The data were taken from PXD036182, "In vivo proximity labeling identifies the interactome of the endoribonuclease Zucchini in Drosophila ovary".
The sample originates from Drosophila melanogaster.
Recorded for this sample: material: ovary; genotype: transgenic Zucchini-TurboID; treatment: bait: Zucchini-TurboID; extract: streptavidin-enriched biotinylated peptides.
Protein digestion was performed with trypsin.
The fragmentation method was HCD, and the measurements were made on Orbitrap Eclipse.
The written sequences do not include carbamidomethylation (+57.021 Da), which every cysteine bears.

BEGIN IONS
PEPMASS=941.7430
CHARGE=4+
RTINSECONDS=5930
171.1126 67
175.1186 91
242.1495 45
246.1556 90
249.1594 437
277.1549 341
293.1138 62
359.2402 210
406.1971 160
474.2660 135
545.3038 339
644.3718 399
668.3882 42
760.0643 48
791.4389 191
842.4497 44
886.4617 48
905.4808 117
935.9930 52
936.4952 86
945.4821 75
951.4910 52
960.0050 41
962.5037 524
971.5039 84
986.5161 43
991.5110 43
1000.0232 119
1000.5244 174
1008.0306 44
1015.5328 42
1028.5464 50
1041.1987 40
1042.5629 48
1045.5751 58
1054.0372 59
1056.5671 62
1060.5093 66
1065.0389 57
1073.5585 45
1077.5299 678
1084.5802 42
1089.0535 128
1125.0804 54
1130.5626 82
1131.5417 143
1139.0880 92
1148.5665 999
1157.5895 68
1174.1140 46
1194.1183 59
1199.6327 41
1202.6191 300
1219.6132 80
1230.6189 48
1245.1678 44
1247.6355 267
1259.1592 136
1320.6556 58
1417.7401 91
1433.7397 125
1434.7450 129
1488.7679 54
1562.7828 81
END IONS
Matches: {"LYEPDAGGRIFTIEKNIGMAVAGLVADGNFVADIAR": 0.99}
Elemental formula: C168H267N45O51S | Monoisotopic mass: 3762.9403 Da | Error: +0.7 ppm | Explained intensity: 82% | Bonds covered: 22 of 35 | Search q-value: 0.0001 | Protein: Proteasome subunit alpha type-3 (Prosalpha7, Q9V5C6) | Species: Drosophila melanogaster | Observed mass: 3762.943 Da
Peak assignments: {"171.11": "internal IG", "175.12": "y1", "242.15": "internal AVA", "246.16": "y2", "249.16": "a2", "277.15": "b2", "293.11": "internal YE", "359.24": "y3", "406.20": "b3", "474.27": "y4", "545.30": "y5", "644.37": "y6", "791.44": "y7", "886.46": "y18-H2O++", "905.48": "y8", "945.48": "y9-NH3", "962.50": "y9", "971.50": "y20-H2O++", "1060.51": "y10-NH3", "1077.53": "y10", "1089.05": "b20++", "1130.56": "y11-H2O", "1131.54": "y11-NH3", "1148.57": "y11", "1157.59": "y23-NH3++", "1174.11": "b22++", "1202.62": "b23++", "1219.61": "b11", "1230.62": "y12-NH3", "1247.64": "y12", "1259.16": "b24++", "1320.66": "b12", "1417.74": "y14", "1433.74": "b13", "1434.75": "b13 iso1", "1488.77": "y15", "1562.78": "b14"}